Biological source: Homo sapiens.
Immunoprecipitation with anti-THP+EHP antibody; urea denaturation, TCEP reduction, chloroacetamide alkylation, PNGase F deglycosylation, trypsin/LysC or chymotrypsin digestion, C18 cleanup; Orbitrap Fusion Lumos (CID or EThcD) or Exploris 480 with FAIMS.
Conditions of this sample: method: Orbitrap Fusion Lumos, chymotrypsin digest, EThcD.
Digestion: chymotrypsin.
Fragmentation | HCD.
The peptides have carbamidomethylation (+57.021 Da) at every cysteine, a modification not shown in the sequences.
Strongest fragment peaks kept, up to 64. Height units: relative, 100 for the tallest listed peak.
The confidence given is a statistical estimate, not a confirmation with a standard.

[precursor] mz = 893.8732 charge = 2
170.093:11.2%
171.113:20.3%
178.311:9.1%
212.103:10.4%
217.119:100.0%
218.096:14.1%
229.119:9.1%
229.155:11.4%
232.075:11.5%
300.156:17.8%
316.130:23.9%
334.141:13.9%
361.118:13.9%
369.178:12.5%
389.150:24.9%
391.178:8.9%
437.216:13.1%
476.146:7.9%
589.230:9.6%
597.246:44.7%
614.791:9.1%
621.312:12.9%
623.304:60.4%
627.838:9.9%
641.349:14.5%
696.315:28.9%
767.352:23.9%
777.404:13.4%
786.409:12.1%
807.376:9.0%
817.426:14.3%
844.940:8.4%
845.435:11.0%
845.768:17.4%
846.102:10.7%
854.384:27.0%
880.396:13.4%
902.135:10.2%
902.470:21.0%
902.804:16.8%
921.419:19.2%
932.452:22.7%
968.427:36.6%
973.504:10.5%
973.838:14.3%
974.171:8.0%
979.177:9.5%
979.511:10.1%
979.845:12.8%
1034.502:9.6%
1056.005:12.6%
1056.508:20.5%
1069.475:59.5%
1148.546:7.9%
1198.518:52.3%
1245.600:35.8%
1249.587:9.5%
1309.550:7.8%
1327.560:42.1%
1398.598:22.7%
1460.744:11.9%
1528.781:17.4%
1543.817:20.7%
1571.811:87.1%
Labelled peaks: b2 at 229.119, internal CAE at 361.118, b3 at 389.150, y3 at 437.216, internal DCAE at 476.146, b5 at 589.230, y4 at 597.246, y5 at 696.315, y6 at 767.352, y7 at 854.384, y8 at 968.427, y9 at 1069.475, y10 at 1198.518, y11-H2O at 1309.550, y11 at 1327.560, y12 at 1398.598
Candidates, best first:
  LDCAEETNSAVCRDF: 99%
Mods: only the fixed ones
Mass error: +1.1 ppm
Bonds covered: 11 of 14
From protein: Sulfhydryl oxidase 1 (QSOX1, O00391)
Residues: 99-113
Organism: Homo sapiens
Measured neutral mass: 1785.732 Da
Specificity: one end was not made by the enzyme